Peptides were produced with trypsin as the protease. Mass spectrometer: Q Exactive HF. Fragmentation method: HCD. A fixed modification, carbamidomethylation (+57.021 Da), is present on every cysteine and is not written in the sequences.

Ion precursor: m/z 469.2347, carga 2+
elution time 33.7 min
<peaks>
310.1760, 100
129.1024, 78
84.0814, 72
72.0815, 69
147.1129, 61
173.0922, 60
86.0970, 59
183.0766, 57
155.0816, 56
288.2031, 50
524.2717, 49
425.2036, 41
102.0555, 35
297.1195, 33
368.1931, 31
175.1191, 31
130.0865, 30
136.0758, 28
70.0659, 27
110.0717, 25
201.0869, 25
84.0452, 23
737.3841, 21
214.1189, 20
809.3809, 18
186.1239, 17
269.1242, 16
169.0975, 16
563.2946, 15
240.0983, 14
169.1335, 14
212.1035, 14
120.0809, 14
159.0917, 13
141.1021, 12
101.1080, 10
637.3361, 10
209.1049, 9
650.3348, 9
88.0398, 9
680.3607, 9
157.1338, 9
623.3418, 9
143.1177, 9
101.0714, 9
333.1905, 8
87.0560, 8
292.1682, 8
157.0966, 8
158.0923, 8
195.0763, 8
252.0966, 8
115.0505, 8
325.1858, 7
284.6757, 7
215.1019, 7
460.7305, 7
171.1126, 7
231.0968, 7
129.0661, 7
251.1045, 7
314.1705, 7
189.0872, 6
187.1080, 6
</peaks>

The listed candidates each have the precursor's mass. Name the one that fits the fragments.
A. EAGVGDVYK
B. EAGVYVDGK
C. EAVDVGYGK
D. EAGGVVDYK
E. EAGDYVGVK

EAGGVVDYK, listed as D.

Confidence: secure, 99%
Peak assignments: 310.1760 y2+, 129.1024 y1-H2O+, 84.0814 K-NH3 immonium, 72.0815 V immonium, 147.1129 y1+, 173.0922 a2+, 183.0766 b2-H2O+, 524.2717 y4+, 425.2036 y3+, 102.0555 a1+, 297.1195 b4-H2O+, 130.0865 y1-NH3+, 136.0758 Y immonium, 201.0869 b2+, 84.0452 E-H2O immonium, 737.3841 y7+, 214.1189 int GGV, 240.0983 b3-H2O+, 101.1080 K immonium, 88.0398 D immonium, 680.3607 y6+, 623.3418 y5+, 101.0714 int AG-CO, 87.0560 int GG-CO, 292.1682 y2-H2O+, 157.0966 int GV, 115.0505 int GG, 215.1019 int VD, 129.0661 int AG, 314.1705 int VVD, 187.1080 int VD-CO